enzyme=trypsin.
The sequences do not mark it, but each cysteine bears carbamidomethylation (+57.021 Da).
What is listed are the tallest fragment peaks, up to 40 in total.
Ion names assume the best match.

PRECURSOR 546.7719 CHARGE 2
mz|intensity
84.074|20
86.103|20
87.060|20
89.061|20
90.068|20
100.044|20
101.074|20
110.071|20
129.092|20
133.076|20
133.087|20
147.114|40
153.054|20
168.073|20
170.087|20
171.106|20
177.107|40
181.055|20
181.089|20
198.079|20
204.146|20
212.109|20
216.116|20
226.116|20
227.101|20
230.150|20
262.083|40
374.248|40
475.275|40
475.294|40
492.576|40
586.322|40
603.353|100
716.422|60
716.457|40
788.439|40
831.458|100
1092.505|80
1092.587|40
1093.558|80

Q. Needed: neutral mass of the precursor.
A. 1091.529 Da [(m/z − 1.00728) × 2].

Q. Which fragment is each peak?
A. {"y1": 147.114, "y3": 374.248, "y4": 475.294, "y5": 603.353, "y6": 716.422, "y7": 831.458, "b2": 262.083, "y5-NH3": 586.322, "imm Q": 101.074}

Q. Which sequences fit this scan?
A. NM(+15.99)DIQTQVK
Confidence in the match: 99%
Runners-up: none in contention

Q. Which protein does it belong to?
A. Inosine-5'-monophosphate dehydrogenase (guaB, P56088, Helicobacter pylori), residues 72 to 80.

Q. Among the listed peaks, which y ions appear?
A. y1, y3, y4, y5, y6 and y7.

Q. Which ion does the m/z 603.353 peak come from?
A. The ion observed at m/z 603.353 is y5. It represents the last 5 residues (QTQVK), charge 1+.

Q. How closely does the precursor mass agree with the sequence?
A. Computed m/z 546.7713, giving +1.0 ppm error.